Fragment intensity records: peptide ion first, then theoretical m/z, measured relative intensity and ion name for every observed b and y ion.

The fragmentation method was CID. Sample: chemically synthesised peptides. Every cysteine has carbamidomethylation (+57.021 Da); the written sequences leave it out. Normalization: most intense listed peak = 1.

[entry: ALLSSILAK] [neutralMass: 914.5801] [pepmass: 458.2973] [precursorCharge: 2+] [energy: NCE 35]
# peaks
147.113 0.01 "y1"
185.128 0.33 "b2"
218.150 0.03 "y2"
266.179 0.01 "y5^2"
298.213 0.15 "b3"
331.234 0.02 "y3"
366.237 0.10 "y7^2"
385.245 0.05 "b4"
422.779 0.03 "y8^2"
444.318 0.03 "y4"
472.277 0.01 "b5"
531.350 0.09 "y5"
585.361 0.01 "b6"
618.382 0.41 "y6"
698.445 0.03 "b7"
731.466 1.00 "y7"
769.482 0.02 "b8"
844.550 0.01 "y8"

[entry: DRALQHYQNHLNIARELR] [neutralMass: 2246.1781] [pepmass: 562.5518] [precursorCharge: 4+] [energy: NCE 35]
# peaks
172.090 0.01 "b3^2"
175.119 0.04 "y1"
209.126 0.01 "y3^2"
215.466 0.01 "y5^3"
241.130 0.01 "b6^3"
253.161 0.01 "y6^3"
272.135 0.03 "b2"
288.203 0.38 "y2"
291.175 0.01 "y7^3"
295.484 0.01 "b7^3"
328.870 0.01 "y8^3"
338.170 0.01 "b8^3"
343.172 0.02 "b3"
361.191 0.24 "b6^2"
374.556 0.03 "y9^3"
376.184 0.01 "b9^3"
379.238 0.01 "y6^2"
412.570 0.03 "y10^3"
417.246 0.02 "y3"
421.871 0.01 "b10^3"
436.259 0.04 "y7^2"
442.722 0.21 "b7^2"
455.257 0.02 "y11^3"
456.257 0.08 "b4"
459.565 0.02 "b11^3"
492.801 0.12 "y8^2"
506.752 0.15 "b8^2"
509.611 0.56 "y12^3"
555.297 0.07 "y13^3"
558.953 0.01 "b14^3"
573.347 0.02 "y4"
584.315 0.47 "b5"
610.987 0.12 "b15^3"
618.352 0.64 "y10^2"
632.302 0.13 "b10^2"
635.678 0.12 "y15^3"
654.001 0.36 "b16^3"
682.381 1.00 "y11^2"
688.845 0.09 "b11^2"
691.696 0.11 "b17^3"
711.391 0.02 "y17^3"
721.374 0.38 "b6"
745.866 0.02 "b12^2"
757.468 0.02 "y6"
763.913 0.89 "y12^2"
802.408 0.02 "b13^2"
832.442 0.14 "y13^2"
837.927 0.02 "b14^2"
871.511 0.01 "y7"
884.437 0.05 "b7"
896.472 0.01 "y14^2"
984.595 0.01 "y8"
1012.496 0.01 "b8"
1126.539 0.01 "b9"
1235.697 0.01 "y10"
1363.755 0.01 "y11"
1376.682 0.01 "b11"
1663.878 0.01 "y13"

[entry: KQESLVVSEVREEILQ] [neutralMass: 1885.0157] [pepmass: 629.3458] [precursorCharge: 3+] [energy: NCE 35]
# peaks
237.121 0.01 "b4^2"
257.161 0.01 "b2"
260.160 0.08 "y2"
343.198 0.01 "b6^2"
373.245 0.03 "y3"
386.203 0.01 "b3"
392.732 0.01 "b7^2"
394.219 0.01 "y6^2"
436.248 0.01 "b8^2"
443.753 0.01 "y7^2"
473.235 0.01 "b4"
500.769 0.01 "b9^2"
502.287 0.01 "y4"
508.275 0.01 "y8^2"
550.303 0.01 "b10^2"
586.320 0.02 "b5"
601.325 0.05 "y10^2"
685.388 0.01 "b6"
692.875 0.02 "b12^2"
707.401 0.01 "y12^2"
750.917 0.01 "y13^2"
757.396 0.23 "b13^2"
784.456 0.01 "b7"
787.431 0.01 "y6"
813.938 0.75 "b14^2"
870.481 1.00 "b15^2"
871.488 0.40 "b8"
879.468 0.02 "y15^2"
886.499 0.02 "y7"
1000.531 0.01 "b9"
1015.542 0.01 "y8"
1099.599 0.01 "b10"
1102.574 0.01 "y9"
1201.642 0.01 "y10"

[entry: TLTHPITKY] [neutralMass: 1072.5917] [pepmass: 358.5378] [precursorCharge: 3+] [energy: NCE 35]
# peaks
182.081 0.02 "y1"
215.139 0.13 "b2"
227.126 0.01 "b4^2"
275.653 0.01 "b5^2"
310.176 0.01 "y2"
311.184 0.09 "y5^2"
316.187 0.01 "b3"
332.195 0.01 "b6^2"
379.713 0.01 "y6^2"
382.719 0.01 "b7^2"
411.224 0.01 "y3"
430.237 1.00 "y7^2"
453.246 0.02 "b4"
486.779 0.07 "y8^2"
524.308 0.01 "y4"
550.298 0.01 "b5"
621.361 0.07 "y5"
663.382 0.01 "b6"
758.420 0.01 "y6"
764.430 0.01 "b7"

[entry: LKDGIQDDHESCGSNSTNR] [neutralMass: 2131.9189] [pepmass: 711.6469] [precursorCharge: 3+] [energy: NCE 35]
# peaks
242.186 0.03 "b2"
289.162 0.01 "y2"
296.146 0.01 "y5^2"
357.213 0.05 "b3"
390.210 0.02 "y3"
443.219 0.01 "b8^2"
448.188 0.01 "y8^2"
477.242 0.03 "y4"
511.749 0.04 "b9^2"
527.319 0.03 "b5"
556.225 0.01 "y10^2"
576.270 0.11 "b10^2"
591.284 0.04 "y5"
619.786 0.03 "b11^2"
624.755 0.06 "y11^2"
655.377 0.07 "b6"
678.317 0.05 "y6"
682.268 0.21 "y12^2"
699.801 0.21 "b12^2"
735.338 0.12 "y7"
739.782 0.05 "y13^2"
770.404 0.06 "b7"
771.828 0.08 "b14^2"
803.811 0.09 "y14^2"
828.850 0.01 "b15^2"
885.431 0.03 "b8"
888.864 0.26 "y16^2"
895.369 0.07 "y8"
922.889 0.02 "b17^2"
946.377 1.00 "y17^2"
979.911 0.01 "b18^2"
982.401 0.10 "y9"
1010.425 0.01 "y18^2"
1022.490 0.02 "b9"
1111.443 0.04 "y10"
1248.502 0.03 "y11"
1398.595 0.01 "b12"
1478.556 0.01 "y13"

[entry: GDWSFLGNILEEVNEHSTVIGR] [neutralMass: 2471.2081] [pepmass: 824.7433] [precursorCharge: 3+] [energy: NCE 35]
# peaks
232.140 0.01 "y2"
345.224 0.01 "y3"
359.135 0.01 "b3"
385.219 0.01 "y7^2"
444.293 0.01 "y4"
446.167 0.03 "b4"
506.762 0.03 "y9^2"
545.341 0.01 "y5"
556.296 0.03 "y10^2"
593.235 0.04 "b5"
620.818 0.04 "y11^2"
632.373 0.01 "y6"
685.339 0.07 "y12^2"
706.320 0.17 "b6"
741.881 0.10 "y13^2"
763.341 0.03 "b7"
769.432 0.02 "y7"
798.423 0.06 "y14^2"
855.444 0.17 "y15^2"
877.384 0.01 "b8"
883.955 1.00 "y16^2"
898.474 0.01 "y8"
940.497 0.54 "y17^2"
964.445 0.01 "b17^2"
990.468 0.02 "b9"
1012.517 0.01 "y9"
1014.031 0.33 "y18^2"
1014.969 0.08 "b18^2"
1057.547 0.27 "y19^2"
1064.503 0.01 "b19^2"
1103.552 0.01 "b10"
1111.585 0.01 "y10"
1121.045 0.01 "b20^2"
1149.556 0.02 "b21^2"
1150.587 0.02 "y20^2"
1232.595 0.01 "b11"
1361.637 0.01 "b12"
1460.706 0.01 "b13"
1709.882 0.01 "y15"

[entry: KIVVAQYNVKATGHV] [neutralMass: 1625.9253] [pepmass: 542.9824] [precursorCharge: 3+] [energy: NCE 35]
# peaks
171.131 0.01 "b3^2"
207.111 0.01 "y4^2"
242.186 0.03 "b2"
255.145 0.01 "y2"
256.184 0.02 "b5^2"
306.677 0.02 "y6^2"
312.167 0.02 "y3"
320.213 0.01 "b6^2"
341.255 0.05 "b3"
356.211 0.02 "y7^2"
413.214 0.05 "y4"
413.233 0.05 "y8^2"
440.323 0.06 "b4"
484.251 0.20 "y5"
494.764 0.09 "y9^2"
508.300 0.04 "b9^2"
511.360 0.12 "b5"
558.793 0.05 "y10^2"
572.348 0.01 "b10^2"
594.312 0.28 "y11^2"
607.866 0.01 "b11^2"
612.346 0.08 "y6"
639.419 0.05 "b6"
643.846 0.42 "y12^2"
658.390 0.02 "b12^2"
686.901 0.06 "b13^2"
693.380 1.00 "y13^2"
711.415 0.04 "y7"
749.922 0.80 "y14^2"
755.430 0.15 "b14^2"
802.482 0.01 "b7"
825.458 0.04 "y8"
916.525 0.02 "b8"
988.521 0.04 "y9"
1015.594 0.02 "b9"
1116.580 0.01 "y10"
1143.688 0.01 "b10"
1187.617 0.03 "y11"
1286.685 0.01 "y12"